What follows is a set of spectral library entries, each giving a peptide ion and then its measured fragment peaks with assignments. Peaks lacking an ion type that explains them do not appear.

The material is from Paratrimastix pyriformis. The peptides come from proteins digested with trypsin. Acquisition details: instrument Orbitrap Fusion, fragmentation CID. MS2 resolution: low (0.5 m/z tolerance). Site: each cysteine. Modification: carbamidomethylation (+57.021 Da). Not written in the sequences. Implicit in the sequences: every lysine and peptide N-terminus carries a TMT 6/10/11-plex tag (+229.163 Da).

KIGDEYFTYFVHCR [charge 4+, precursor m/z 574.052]
    982.42=6 y7+
    911.43=7 b11++
    882.57=8 y6+ isotope
    881.38=11 y6+
    862.31=45 b10++
    718.28=40 y5+
    707.17=100 b8++ or b13+++
    656.60=64 b7++
    653.95=12 b12+++
    583.03=49 b6++
    565.13=7 y8++
    554.26=9 y4-NH3+
    501.46=36 b5++
    491.72=6 y7++
    473.15=17 y3+ isotope
    472.15=63 y3+
    441.32=18 y6++
    436.95=22 b4++
    359.79=15 y5++
    335.21=16 y2+
    318.17=4 y2-NH3+
    236.88=17 y3++
Posterior probability: 0.99

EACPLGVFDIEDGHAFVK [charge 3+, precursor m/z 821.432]
    1632.82=13 b13+
    1576.85=17 b12+ isotope
    1575.82=14 b12+
    1461.85=8 b11+ isotope
    1460.83=9 b11+
    1332.73=8 b10+ isotope
    1331.83=9 b10+
    1219.83=28 b9+ isotope
    1218.68=31 b9+
    1132.71=10 y8+ isotope
    1131.71=16 y8+
    1103.61=9 b8+
    1053.04=11 y17++
    1003.55=9 y7+ isotope
    1002.55=17 y7+
    994.92=45 b16++
    957.58=16 b7+ isotope
    956.55=24 b7+
    921.43=64 b15++
    887.56=17 y6+
    885.80=76 b14++
    857.38=23 b6+
    830.43=7 y5+
    801.51=8 b5+ isotope
    800.44=16 b5+
    754.37=9 y11++
    694.47=30 y4+ isotope
    693.43=77 y4+
    680.66=7 y10++
    622.43=100 y3+
    614.05=6 y9-H2O++
    591.23=6 b3+ isotope
    590.22=30 b3+
    501.93=10 y7++
    478.97=8 b7++
    476.34=9 y2+ isotope
    475.35=35 y2+
    444.37=11 y6++
    429.36=11 b6++
    415.68=9 y9+++ or y5++
    377.23=8 y1+ isotope
    376.32=40 y1+
    359.26=8 b1+
Posterior probability: 0.99